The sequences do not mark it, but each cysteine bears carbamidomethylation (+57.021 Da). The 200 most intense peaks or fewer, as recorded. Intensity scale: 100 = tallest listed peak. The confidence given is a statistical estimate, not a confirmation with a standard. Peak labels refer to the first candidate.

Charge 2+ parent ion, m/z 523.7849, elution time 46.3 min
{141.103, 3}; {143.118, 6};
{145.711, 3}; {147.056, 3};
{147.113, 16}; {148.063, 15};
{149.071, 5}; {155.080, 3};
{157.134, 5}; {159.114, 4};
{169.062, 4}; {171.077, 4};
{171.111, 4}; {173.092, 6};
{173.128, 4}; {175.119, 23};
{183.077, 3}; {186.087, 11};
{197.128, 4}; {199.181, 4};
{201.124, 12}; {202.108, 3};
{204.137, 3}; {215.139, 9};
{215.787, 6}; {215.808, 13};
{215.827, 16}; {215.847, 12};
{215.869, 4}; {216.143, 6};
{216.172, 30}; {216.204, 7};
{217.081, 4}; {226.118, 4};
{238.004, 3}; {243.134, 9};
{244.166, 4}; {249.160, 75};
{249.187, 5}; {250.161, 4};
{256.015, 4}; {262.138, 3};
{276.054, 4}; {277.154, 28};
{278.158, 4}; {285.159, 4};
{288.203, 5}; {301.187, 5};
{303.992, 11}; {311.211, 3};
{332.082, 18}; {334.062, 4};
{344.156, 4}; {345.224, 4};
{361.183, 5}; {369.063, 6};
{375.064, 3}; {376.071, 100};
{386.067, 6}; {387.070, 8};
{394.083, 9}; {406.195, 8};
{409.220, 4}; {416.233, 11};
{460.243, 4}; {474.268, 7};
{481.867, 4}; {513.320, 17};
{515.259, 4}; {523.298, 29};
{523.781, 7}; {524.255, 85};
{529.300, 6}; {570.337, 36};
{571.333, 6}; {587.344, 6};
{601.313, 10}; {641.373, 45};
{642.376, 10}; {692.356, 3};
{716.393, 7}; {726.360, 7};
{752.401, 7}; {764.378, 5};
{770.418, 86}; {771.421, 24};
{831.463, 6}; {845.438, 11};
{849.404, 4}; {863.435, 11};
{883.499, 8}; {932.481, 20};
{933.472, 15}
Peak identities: y1 +R = 175.12; y2 +L = 288.20; y3 +G = 345.22; y5 +PA = 513.32; y6 +G = 570.34; y7 +A = 641.37; y8 +E = 770.42; y9 +L = 883.50; b2 +YL = 277.15; b3 +E = 406.20; y8-H2O = 752.40; a2 = 249.16; precursor++ = 523.78; int AGP = 226.12; a2 M+1 = 250.16; b2 M+1 = 278.16; y7 M+1 = 642.38; y8 M+1 = 771.42
Call: YLEAGPAGLR
Match confidence: almost certain, 99%
Modified residues: none
Calculated monoisotopic mass: 1045.5556 Da
Precursor mass error: -0.4 ppm
Matched intensity: 35%
Bond coverage: 8 of 9
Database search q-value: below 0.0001
Taxon: Bos taurus
Order not fixed by the main ion series: P6-A7

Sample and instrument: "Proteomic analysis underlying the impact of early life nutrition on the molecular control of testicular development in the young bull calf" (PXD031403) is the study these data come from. The sample under study is from Bos taurus. Recorded for this sample: material: testes parenchyma. Proteins were proteolysed with trypsin. Acquisition: HCD on Q Exactive.